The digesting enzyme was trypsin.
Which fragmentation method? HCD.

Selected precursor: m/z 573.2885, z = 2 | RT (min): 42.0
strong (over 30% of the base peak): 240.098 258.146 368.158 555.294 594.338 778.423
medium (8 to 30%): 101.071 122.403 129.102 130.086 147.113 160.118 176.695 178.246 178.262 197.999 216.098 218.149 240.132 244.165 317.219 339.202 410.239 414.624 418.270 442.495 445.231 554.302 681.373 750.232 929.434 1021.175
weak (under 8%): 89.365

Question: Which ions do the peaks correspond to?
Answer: 147.11 y1 +K; 594.34 y5; 681.37 y6 +S; 778.42 y7 +P; 240.10 b2 +[-17.0265]-QQ; 368.16 b3 +Q; 129.10 y1-H2O; 130.09 y1-NH3; 445.23 y8-NH3++; 101.07 imm Q

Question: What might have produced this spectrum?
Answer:
1) [-17.0265]-QQQPSPHNVK (prob. 99%)

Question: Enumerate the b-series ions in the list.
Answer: b2 and b3.